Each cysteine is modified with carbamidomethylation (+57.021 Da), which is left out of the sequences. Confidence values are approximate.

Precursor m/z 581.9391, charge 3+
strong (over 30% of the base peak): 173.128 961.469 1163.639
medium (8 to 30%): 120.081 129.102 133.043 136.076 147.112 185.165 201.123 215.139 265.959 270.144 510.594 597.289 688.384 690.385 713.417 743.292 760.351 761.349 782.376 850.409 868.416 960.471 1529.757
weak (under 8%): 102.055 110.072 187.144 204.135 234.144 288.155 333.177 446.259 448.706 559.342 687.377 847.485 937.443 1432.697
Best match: ETVFVCASCNQTLSK (prob. 0.90)
Modifications: only the fixed ones
Elemental formula: C72H118N20O26S2
Monoisotopic mass: 1742.7968 Da
Precursor mass error: -0.7 ppm
Explained intensity: 14%
Cleavages seen: 5 of 14
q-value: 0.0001
What each peak is: imm(F) = 120.081 | y1-H2O = 129.102 | y6 = 690.385 | y1 = 147.112 | y7 = 850.409 | imm(C(cam)) = 133.043 | y2 = 234.144 | y8 = 937.443 | a1 = 102.055

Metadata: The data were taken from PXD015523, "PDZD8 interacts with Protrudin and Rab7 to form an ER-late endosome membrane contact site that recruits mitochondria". Organism(s): Homo sapiens. Experimental condition: strain: HCT116; material: cells; treatment: DSP crosslinking; extract: immunoprecipitation, on-bead tryptic digest. Cleavage enzyme: trypsin. The mass spectrometer was Q Exactive Plus. The peak lists were processed by MaxQuant, which moves fragments of known charge to their 1+ m/z.